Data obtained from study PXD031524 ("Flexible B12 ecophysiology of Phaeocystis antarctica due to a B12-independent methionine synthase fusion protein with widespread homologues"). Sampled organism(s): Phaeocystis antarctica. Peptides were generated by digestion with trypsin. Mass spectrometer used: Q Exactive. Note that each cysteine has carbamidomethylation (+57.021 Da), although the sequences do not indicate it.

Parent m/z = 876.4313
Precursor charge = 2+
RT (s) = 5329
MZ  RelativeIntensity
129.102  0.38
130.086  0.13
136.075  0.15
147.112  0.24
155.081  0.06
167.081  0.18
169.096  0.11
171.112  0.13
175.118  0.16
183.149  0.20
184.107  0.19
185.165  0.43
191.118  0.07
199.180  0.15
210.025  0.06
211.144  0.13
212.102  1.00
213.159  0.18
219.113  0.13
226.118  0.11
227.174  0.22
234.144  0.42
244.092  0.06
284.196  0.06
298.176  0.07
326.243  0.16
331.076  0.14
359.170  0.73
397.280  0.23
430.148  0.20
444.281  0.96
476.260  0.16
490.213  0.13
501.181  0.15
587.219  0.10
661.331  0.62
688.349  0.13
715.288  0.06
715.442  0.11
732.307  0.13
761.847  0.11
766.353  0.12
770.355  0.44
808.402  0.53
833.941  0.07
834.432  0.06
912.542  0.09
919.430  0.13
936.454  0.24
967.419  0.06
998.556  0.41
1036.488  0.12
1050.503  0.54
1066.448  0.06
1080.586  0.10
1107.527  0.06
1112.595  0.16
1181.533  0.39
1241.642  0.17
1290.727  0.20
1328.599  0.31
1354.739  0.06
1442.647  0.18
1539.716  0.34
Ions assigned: y1-H2O at 129.102 | y1-NH3 at 130.086 | y1 at 147.112 | internal IP-CO at 183.149 | internal PN-CO at 184.107 | a2 at 185.165 | internal IP at 211.144 | internal PN at 212.102 | b2 at 213.159 | y2 at 234.144 | internal PLS at 298.176 | internal PNF at 359.170 | y4 at 444.281 | internal PNFM at 490.213 | y6 at 661.331 | internal PNFMNQ at 732.307 | y13-NH3++ at 761.847 | y13++ at 770.355 | y7 at 808.402 | y8-NH3 at 919.430 | y8 at 936.454 | y9 at 1050.503 | y10 at 1181.533 | y11 at 1328.599 | y12 at 1442.647 | y13 at 1539.716
Suggested sequence: VIPNFMNQFGCPLSK (prob. 0.99)
Modified residues: only the fixed ones; Formula: C79H122N20O21S2; Calculated monoisotopic mass: 1750.8535 Da; Intensity explained: 66%; Bonds covered: 11 of 14; Neutral mass: 1750.848 Da